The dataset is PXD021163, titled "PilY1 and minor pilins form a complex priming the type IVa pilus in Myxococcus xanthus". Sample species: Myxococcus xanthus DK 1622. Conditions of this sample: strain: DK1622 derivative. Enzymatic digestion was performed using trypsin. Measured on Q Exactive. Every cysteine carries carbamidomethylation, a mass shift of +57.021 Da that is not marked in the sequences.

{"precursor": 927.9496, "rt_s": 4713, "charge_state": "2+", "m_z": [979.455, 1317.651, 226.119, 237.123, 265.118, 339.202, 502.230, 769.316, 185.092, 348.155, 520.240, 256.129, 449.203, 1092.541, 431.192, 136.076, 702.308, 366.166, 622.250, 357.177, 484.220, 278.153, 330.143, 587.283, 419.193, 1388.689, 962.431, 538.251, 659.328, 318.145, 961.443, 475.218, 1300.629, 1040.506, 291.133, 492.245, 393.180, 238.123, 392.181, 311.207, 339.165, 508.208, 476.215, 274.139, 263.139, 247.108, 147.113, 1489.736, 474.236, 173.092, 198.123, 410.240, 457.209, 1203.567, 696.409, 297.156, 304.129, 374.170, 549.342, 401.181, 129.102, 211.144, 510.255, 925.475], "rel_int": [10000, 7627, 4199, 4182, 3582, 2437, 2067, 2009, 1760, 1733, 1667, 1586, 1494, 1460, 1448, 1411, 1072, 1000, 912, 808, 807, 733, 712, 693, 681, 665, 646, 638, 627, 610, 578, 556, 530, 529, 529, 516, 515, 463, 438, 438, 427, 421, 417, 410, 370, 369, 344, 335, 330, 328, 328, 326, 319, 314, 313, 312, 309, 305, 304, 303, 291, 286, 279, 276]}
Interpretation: TYTTAPQIPIFNDDMK
Estimated probability: 99%
Competing matches: n/a
Explained intensity: 79%
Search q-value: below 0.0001
Species: Myxococcus xanthus
Fragment ions:
- y1-H2O, 129.102
- immonium Y, 136.076
- y1, 147.113
- int TA, 173.092
- int PQ-CO, 198.123
- int IP, 211.144
- int PQ, 226.119
- a2, 237.123
- b2-H2O, 247.108
- int TTA-H2O, 256.129
- b2, 265.118
- int TTA, 274.139
- y2, 278.153
- int APQ, 297.156
- int PQI, 339.202
- b3-H2O, 348.155
- b3, 366.166
- y3, 393.180
- int APQI, 410.240
- b4-H2O, 449.203
- y4, 508.208
- a5, 510.255
- b5-H2O, 520.240
- b5, 538.251
- int PQIPI, 549.342
- int PIFND, 587.283
- y5, 622.250
- y11(2+), 659.328
- int PQIPIF, 696.409
- int PIFNDD, 702.308
- y6, 769.316
- y8-H2O, 961.443
- y8-NH3, 962.431
- y8, 979.455
- y9, 1092.541
- y10-NH3, 1203.567
- y11-NH3, 1300.629
- y11, 1317.651
- y12, 1388.689
- y13, 1489.736